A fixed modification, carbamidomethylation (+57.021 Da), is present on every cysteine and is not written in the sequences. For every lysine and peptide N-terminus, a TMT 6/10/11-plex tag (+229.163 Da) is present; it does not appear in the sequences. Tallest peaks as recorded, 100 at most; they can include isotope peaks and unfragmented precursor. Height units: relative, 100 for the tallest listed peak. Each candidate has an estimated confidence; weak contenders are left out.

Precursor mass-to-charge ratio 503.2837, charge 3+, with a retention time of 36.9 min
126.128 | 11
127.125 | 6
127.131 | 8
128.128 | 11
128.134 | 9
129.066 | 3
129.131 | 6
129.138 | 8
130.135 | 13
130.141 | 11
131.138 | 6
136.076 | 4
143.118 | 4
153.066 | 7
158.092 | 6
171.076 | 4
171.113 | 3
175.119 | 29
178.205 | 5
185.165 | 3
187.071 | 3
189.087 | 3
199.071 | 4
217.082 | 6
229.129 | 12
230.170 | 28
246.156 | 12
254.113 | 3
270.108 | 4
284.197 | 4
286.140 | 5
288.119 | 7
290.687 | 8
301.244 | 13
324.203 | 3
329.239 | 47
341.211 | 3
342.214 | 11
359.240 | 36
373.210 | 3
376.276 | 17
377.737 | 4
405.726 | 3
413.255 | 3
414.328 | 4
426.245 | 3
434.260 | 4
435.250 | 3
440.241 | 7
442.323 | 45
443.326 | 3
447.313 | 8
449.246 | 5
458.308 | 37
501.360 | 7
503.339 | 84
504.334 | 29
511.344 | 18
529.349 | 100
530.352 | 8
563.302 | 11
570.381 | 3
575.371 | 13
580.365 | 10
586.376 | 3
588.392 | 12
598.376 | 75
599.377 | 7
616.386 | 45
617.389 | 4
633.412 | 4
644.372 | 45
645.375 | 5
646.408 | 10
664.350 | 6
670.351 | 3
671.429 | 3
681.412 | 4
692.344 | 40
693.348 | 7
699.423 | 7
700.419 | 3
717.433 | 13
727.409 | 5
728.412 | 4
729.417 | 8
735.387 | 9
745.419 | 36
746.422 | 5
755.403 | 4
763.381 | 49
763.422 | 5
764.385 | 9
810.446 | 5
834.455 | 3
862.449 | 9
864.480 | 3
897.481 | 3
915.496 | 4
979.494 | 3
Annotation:
- 126.128: reporter
- 127.125: reporter
- 127.131: reporter
- 128.128: reporter
- 128.134: reporter
- 129.131: reporter
- 129.138: reporter
- 130.135: reporter
- 130.141: reporter
- 131.138: reporter
- 143.118: internal AV-28
- 158.092: y1-17
- 171.113: internal AV
- 175.119: y1
- 187.071: internal DA
- 189.087: internal TD-28
- 199.071: internal TD-18
- 217.082: internal TD
- 229.129: y2-17
- 230.170: intact tag
- 246.156: y2
- 270.108: internal TDA-18
- 284.197: internal AVL
- 286.140: internal DAV
- 288.119: internal TDA
- 301.244: a1
- 329.239: b1
- 342.214: y3-17
- 359.240: y3
- 373.210: y7^2
- 414.328: a2
- 442.323: b2
- 443.326: b2+i
- 458.308: y4
- 501.360: a3
- 511.344: b3-18
- 529.349: b3
- 530.352: b3+i
- 588.392: a4
- 598.376: b4-18
- 599.377: b4-18+i
- 616.386: b4
- 617.389: b4+i
- 644.372: y6
- 645.375: y6+i
- 699.423: b5-64
- 727.409: y7-18
- 728.412: y7-18+i
- 745.419: y7
- 746.422: y7+i
- 763.422: b5
- 915.496: b7-64
- 979.494: b7
Proposed sequence: VLSSM(+15.99)TDAVLAR
Certainty: firm, 99%
Precursor mass error: +0.9 ppm
Share of listed intensity explained: 65%
Bonds covered: 11 of 11
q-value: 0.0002
Organism: Mus musculus
Observed mass: 1506.829 Da
Order not fixed by the main ion series: none
Probably co-isolated: GFEEAVAAGAK, charge 3, m/z 503.29; its peaks: y1 376.276, b2 434.260, y2 447.313, y3 504.334, b3 563.302, y4 575.371, y5 646.408, b4 692.344, b5 763.381, b6 862.449

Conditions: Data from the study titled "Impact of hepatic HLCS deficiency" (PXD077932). The sample material stems from Mus musculus. Conditions of this sample: run type: fraction series; material: liver; genotype: Hlcs floxed; time: 24 h fasted; tmt mix: eGFP-injected control and iCre-injected Hlcs liver knockout; fraction: 2. Proteolytic enzyme: trypsin. These are HCD spectra acquired on Orbitrap Fusion Lumos.